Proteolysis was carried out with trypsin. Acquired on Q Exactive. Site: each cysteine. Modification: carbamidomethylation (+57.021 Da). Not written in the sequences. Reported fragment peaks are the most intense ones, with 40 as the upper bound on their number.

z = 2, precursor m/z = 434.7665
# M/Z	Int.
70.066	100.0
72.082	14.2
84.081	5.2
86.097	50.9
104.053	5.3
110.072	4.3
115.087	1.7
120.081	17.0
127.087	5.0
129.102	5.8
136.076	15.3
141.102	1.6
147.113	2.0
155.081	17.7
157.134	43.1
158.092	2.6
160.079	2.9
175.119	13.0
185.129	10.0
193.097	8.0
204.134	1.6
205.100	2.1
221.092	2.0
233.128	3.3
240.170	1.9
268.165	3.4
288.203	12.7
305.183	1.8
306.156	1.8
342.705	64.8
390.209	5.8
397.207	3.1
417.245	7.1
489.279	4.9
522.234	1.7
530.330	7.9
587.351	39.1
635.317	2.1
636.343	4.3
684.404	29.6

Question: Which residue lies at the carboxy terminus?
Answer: Arginine, i.e. R.

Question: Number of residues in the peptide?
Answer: Its length is 8 residues.

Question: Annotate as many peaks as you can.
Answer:
175.119  y1 +R
288.203  y2 +L
417.245  y3 +E
530.330  y4 +I
587.351  y5 +G
684.404  y6 +P
342.705  y6++
185.129  b2 +AL
158.092  y1-NH3
157.134  a2
127.087  int PG-CO
155.081  int PG
268.165  int LPG
397.207  int PGIE
70.066  imm(P)
86.097  imm(L/I)

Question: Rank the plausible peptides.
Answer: ALPGIELR
Probability correct: 0.98

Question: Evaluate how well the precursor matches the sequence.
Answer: Error in ppm: +0.7 (calculated m/z 434.7662).